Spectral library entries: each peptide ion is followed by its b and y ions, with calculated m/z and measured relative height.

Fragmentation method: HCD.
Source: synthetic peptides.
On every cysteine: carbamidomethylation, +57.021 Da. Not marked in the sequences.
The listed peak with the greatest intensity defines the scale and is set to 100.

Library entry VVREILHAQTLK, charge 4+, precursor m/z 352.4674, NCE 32
147.113	100	y1
199.144	3	b2
260.197	36	y2
349.203	40	y6++
355.245	6	b3
361.245	56	y3
403.575	6	y10+++
405.745	3	y7++
424.261	14	b7++
436.598	34	y11+++
459.780	8	b8++
489.303	16	y4
523.809	4	b9++
560.340	75	y5
597.372	7	b5
697.399	21	y6
710.456	20	b6
810.483	3	y7
847.515	3	b7

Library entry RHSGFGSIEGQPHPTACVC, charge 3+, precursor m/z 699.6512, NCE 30
179.048	100	y1
278.117	21	y2
365.175	9	b7++
486.238	12	b9++
578.778	6	b11++
642.311	7	b6
695.834	20	b13++
729.343	16	b7
794.884	10	b15++
830.403	13	b16++
842.427	8	b8
910.418	45	b17++
941.397	9	y8
959.952	18	b18++
971.469	8	b9
1028.491	6	b10
1126.477	6	y10
1156.549	24	b11
1390.661	14	b13

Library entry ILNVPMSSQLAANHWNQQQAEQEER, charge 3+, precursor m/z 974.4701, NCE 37
175.119	18	y1
227.175	79	b2
304.162	15	y2
341.218	100	b3
381.175	1	y6++
433.204	6	y3
440.287	5	b4
561.263	15	y4
690.305	10	y5
761.342	15	y6
791.853	4	y12++
848.875	2	y13++
884.393	2	y14++
889.401	11	y7
919.912	3	y15++
976.454	3	y16++
1017.460	11	y8
1083.999	3	y18++
1127.515	6	y19++
1145.518	9	y9
1193.035	1	y20++
1241.562	12	y21++
1259.561	23	y10
1291.096	1	y22++
1445.640	20	y11
1582.699	9	y12
1696.742	7	y13
1767.779	6	y14
1838.816	5	y15
1951.901	2	y16

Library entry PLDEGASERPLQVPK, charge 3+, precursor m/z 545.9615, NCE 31
147.113	13	y1
211.144	22	b2
244.166	69	y2
326.171	13	b3
343.234	6	y3
455.214	5	b4
478.228	3	b9++
583.296	6	b11++
591.336	16	y11++
647.325	25	b12++
655.857	18	y12++
681.429	3	y6
696.859	13	b13++
713.370	100	y13++
769.912	54	y14++

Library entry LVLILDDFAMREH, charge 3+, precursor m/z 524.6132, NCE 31
156.077	69	y1
213.160	76	b2
285.119	4	y2
326.244	27	b3
453.200	12	y7++
510.714	49	y8++
567.256	100	y9++
572.261	19	y4
623.798	28	y10++
643.298	15	y5
680.340	33	y11++
790.366	27	y6
905.393	21	y7
1020.420	65	y8
1133.504	44	y9

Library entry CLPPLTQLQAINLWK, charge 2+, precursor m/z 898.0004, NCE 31
147.113	4	y1
274.122	7	b2
333.192	9	y2
371.175	3	b3
446.276	3	y3
560.319	5	y4
673.403	2	y5
712.917	7	y12++
744.440	3	y6
761.443	100	y13++
872.499	3	y7
985.583	3	y8
1113.641	2	y9
1214.689	5	y10
1327.773	1	y11
1424.826	4	y12
1521.879	7	y13

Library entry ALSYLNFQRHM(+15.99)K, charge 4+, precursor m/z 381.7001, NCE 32
147.113	100	y1
185.128	76	b2
272.160	30	b3
294.148	31	y2
418.213	16	y9+++
431.207	13	y3
431.721	42	y6++
488.743	59	y7++
545.285	75	y8++
587.308	20	y4
626.816	12	y9++
662.351	13	b6
670.332	19	y10++
715.367	19	y5
862.435	18	y6
976.478	9	y7

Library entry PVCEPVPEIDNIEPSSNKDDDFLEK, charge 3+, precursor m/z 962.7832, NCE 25
147.113	10	y1
197.128	45	b2
276.155	9	y2
326.171	2	y5++
357.159	48	b3
389.239	4	y3
441.198	1	y7++
486.202	100	b4
536.308	17	y4
583.254	9	b5
605.783	2	y10++
651.335	10	y5
682.323	78	b6
697.825	59	y12++
762.347	11	y13++
766.362	7	y6
818.889	2	y14++
875.910	9	y15++
881.389	4	y7
908.418	10	b8
933.424	6	y16++
989.966	6	y17++
1009.484	4	y8
1021.502	6	b9
1054.487	2	y18++
1103.013	90	y19++
1118.507	2	b20++
1123.527	2	y9
1136.529	8	b10
1152.547	7	y20++
1201.074	98	y21++
1210.559	2	y10
1249.555	4	b22++
1250.572	9	b11
1265.595	12	y22++
1297.591	4	y11
1345.610	28	y23++
1363.656	4	b12
1394.643	39	y12
1395.145	2	y24++
1492.699	8	b13
1523.686	10	y13
1750.813	2	y15

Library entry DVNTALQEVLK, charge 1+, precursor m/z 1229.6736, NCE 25
147.113	1	y1
260.197	2	y2
329.146	2	b3
359.265	9	y3
430.193	10	b4
488.308	33	y4
501.230	43	b5
614.314	51	b6
616.366	46	y5
729.451	33	y6
742.373	26	b7
800.488	14	y7
871.416	100	b8
901.535	12	y8
970.484	79	b9
1015.578	13	y9
1083.568	28	b10
1114.647	21	y10